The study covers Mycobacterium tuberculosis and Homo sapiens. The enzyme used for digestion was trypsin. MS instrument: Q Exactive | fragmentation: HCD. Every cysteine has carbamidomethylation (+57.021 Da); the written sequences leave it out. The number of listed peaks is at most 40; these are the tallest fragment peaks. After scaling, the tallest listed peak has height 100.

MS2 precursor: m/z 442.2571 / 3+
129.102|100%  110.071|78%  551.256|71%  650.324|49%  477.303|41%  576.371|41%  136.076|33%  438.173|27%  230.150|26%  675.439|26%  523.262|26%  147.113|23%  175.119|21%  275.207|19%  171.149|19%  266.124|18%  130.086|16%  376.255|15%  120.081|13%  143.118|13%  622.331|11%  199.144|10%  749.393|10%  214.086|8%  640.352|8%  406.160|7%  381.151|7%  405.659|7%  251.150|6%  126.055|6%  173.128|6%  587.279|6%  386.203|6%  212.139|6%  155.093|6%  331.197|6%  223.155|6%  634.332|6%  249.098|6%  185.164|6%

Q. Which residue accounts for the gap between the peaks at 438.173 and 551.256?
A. The two peaks differ by 113.083; this matches leucine or isoleucine (L/I), residue mass 113.084.

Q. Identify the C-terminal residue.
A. It is lysine (K).

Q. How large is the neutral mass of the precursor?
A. The expression (m/z − 1.00728) × 3 evaluates to 1323.749 Da.

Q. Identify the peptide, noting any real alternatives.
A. {"HQDGLVVVTTKK": "high"}

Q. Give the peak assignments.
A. {"y1-H2O": 129.102, "imm. H": 110.071, "b5": 551.256, "b6": 650.324, "y4": 477.303, "y5": 576.371, "b4": 438.173, "y4-H2O++": 230.150, "y6": 675.439, "a5": 523.262, "y1": 147.113, "y2": 275.207, "int VV-CO": 171.149, "b2": 266.124, "y1-NH3": 130.086, "y3": 376.255, "a6": 622.331, "int VV": 199.144, "b7": 749.393, "b3": 381.151, "int TTK": 331.197, "b2-NH3": 249.098}

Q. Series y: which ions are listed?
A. y1, y2, y3, y4, y5 and y6.

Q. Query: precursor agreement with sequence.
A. Theory gives m/z 442.2576; the error is then -1.2 ppm.

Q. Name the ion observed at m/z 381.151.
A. m/z 381.151: b3, the first 3 residues (HQD), charge 1+.

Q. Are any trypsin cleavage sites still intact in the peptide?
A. Count: 1. Location: after K11.